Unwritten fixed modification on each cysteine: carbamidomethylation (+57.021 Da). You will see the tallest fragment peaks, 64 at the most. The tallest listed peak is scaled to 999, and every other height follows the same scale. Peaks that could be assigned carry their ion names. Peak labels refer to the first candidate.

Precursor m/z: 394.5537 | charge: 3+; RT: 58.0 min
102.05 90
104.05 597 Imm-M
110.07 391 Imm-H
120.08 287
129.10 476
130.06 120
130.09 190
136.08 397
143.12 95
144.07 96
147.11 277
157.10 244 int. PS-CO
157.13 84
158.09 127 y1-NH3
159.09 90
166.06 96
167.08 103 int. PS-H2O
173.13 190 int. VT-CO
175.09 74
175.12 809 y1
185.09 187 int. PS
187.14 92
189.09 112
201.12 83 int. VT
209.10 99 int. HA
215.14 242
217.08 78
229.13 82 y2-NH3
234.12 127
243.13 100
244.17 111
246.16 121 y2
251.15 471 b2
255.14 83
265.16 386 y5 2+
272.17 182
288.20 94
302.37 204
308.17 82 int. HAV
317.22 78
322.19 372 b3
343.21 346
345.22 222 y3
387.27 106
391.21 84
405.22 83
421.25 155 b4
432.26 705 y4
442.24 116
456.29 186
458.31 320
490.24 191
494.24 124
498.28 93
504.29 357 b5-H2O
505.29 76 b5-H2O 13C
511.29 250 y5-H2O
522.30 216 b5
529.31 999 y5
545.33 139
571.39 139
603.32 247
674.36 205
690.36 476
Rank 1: LHAVTMPSVAR
Conf.: high
Lower-ranked matches: none
Modifications: none; Intensity explained: 52%; Backbone bonds with an ion: 9 of 10; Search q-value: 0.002

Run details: Species in the dataset: Mus musculus and Rattus norvegicus. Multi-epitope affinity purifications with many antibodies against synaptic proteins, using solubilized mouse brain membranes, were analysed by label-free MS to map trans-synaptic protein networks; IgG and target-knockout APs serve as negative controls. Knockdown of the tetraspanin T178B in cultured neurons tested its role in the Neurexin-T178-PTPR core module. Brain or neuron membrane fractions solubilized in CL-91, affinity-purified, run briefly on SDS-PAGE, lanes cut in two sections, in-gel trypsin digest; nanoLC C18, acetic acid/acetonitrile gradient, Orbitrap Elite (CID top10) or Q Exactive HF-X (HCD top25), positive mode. Experimental condition: material: brain membrane fraction; treatment: none (input membranes); method: Q Exactive HF-X, HCD top25. Proteins were proteolysed with trypsin. How were the ions fragmented? By HCD.